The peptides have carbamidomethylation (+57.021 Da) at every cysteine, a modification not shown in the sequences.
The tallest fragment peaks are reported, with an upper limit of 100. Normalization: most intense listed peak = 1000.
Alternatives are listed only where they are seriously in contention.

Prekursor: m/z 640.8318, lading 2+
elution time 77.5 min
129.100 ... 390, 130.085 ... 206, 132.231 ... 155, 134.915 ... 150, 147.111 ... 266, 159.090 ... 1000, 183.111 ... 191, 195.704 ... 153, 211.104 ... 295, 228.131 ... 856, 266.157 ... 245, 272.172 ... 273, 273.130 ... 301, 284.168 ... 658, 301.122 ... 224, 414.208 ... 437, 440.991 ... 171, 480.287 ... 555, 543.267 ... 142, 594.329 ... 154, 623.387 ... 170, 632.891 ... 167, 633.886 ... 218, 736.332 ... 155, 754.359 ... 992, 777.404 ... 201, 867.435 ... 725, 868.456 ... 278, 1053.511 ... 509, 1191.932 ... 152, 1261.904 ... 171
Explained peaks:
m/z 147.111: y_1+ +K
m/z 284.168: y_2+ +H
m/z 480.287: y_4+ +PV
m/z 594.329: y_5+ +N
m/z 754.359: y_6+ +C
m/z 867.435: y_7+ +I
m/z 1053.511: y_8+ +W
m/z 228.131: b_2+ +IN
m/z 414.208: b_3+ +W
m/z 129.100: y_1-H2O+
m/z 130.085: y_1-NH3+
m/z 266.157: y_2-H2O+
m/z 211.104: b_2-NH3+
m/z 159.090: immonium W
Call: INWICNPVHK (0.75) / INWLCNPVHK (0.20)
Precursor neutral mass: 1279.649 Da

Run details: The study identifies Nicotiana benthamiana proteins that bind RNA fragments or signal sequences involved in selective small-RNA accumulation. RNA baits were used to trap interacting proteins, which were then identified by LC-MS/MS. Digested with trypsin. Measured on Orbitrap Exploris 480 (HCD).